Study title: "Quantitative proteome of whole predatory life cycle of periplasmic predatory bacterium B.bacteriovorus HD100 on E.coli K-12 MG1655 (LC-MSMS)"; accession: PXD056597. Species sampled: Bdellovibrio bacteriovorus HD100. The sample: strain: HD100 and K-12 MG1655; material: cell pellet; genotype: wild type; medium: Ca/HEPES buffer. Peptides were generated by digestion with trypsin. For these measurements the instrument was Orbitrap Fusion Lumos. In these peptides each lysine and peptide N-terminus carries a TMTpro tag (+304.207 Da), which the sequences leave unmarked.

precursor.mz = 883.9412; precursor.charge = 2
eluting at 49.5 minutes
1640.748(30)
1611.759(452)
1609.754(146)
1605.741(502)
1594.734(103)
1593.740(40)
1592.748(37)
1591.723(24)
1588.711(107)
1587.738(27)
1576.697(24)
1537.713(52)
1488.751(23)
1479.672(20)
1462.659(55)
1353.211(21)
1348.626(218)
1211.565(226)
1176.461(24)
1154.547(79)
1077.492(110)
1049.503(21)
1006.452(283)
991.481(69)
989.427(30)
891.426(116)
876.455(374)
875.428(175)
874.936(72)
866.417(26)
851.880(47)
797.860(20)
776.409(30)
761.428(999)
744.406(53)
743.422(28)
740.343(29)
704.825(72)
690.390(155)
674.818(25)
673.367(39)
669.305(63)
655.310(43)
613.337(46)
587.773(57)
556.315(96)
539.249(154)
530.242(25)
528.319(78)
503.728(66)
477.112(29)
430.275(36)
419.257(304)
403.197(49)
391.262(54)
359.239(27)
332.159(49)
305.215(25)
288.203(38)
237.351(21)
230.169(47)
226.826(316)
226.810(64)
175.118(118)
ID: NHGYDDAPYAALR
P(correct): 99%
Formula: C72[13C]7H116N20[15N]2O24; Mass error: -1.7 ppm; Bond coverage: 12 of 12; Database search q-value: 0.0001; Protein's organism: Bdellovibrio bacteriovorus; Neutral mass: 1765.868 Da
Peak labels: 175.118 is y1 | 288.203 is y2 | 359.239 is y3 | 430.275 is y4 | 690.390 is y6 | 761.428 is y7 | 876.455 is y8 | 991.481 is y9 | 1154.547 is y10 | 1211.565 is y11 | 1348.626 is y12 | 674.818 is y12++ | 419.257 is b1 | 556.315 is b2 | 613.337 is b3 | 891.426 is b5 | 1006.452 is b6 | 503.728 is b6++ | 1077.492 is b7 | 539.249 is b7++ | 587.773 is b8++ | 669.305 is b9++ | 704.825 is b10++ | 1479.672 is b11 | 740.343 is b11++ | 1592.748 is b12 | 673.367 is y6-NH3 | 744.406 is y7-NH3 | 989.427 is b6-NH3 | 530.242 is b7-H2O++ | 1462.659 is b11-NH3 | 391.262 is a1 | 528.319 is a2 | 874.936 is p-H2O++ | 875.428 is p-NH3++ | 332.159 is int APY | 403.197 is int APYA | 305.215 is tag ion | 1593.740 is b12 isotope